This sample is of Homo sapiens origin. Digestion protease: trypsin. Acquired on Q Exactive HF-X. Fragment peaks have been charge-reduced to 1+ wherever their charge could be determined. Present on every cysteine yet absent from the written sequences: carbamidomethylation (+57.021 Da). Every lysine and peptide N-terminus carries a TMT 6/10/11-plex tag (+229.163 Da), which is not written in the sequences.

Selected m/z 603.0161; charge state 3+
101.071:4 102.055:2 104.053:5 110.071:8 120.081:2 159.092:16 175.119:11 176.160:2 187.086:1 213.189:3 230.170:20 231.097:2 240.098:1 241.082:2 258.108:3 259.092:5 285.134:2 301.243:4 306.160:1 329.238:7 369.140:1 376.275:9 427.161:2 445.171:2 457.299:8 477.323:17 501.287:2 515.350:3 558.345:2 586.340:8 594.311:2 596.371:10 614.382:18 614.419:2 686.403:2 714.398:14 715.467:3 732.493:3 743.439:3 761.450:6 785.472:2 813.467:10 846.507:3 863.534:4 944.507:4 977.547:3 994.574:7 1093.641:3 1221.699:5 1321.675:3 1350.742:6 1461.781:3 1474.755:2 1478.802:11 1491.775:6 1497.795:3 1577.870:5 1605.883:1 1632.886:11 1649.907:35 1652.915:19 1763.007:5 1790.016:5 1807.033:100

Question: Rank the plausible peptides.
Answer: VQEQVMMTVKR
Conf.: confident, 99%

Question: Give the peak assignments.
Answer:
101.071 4 Imm-Q
102.055 2 Imm-E
104.053 5 Imm-M
110.071 8 none
120.081 2 none
159.092 16 none
175.119 11 y1
176.160 2 none
187.086 1 none
213.189 3 none
230.170 20 cleaved tag
231.097 2 none
240.098 1 none
241.082 2 none
258.108 3 none
259.092 5 none
285.134 2 none
301.243 4 a1
306.160 1 none
329.238 7 b1
369.140 1 none
376.275 9 none
427.161 2 none
445.171 2 none
457.299 8 b2
477.323 17 none
501.287 2 none
515.350 3 y2-NH3
558.345 2 a3
586.340 8 b3
594.311 2 none
596.371 10 none
614.382 18 none
614.419 2 y3-NH3
686.403 2 a4
714.398 14 b4
715.467 3 y4-NH3
732.493 3 y4
743.439 3 none
761.450 6 none
785.472 2 a5
813.467 10 b5
846.507 3 y5-NH3
863.534 4 y5
944.507 4 b6
977.547 3 y6-NH3
994.574 7 y6
1093.641 3 y7
1221.699 5 y8
1321.675 3 none
1350.742 6 y9
1461.781 3 y10-NH3
1474.755 2 none
1478.802 11 y10
1491.775 6 none
1497.795 3 none
1577.870 5 none
1605.883 1 none
1632.886 11 none
1649.907 35 none
1652.915 19 none
1763.007 5 none
1790.016 5 none
1807.033 100 prec

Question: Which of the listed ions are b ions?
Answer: b1, b2, b3, b4, b5 and b6.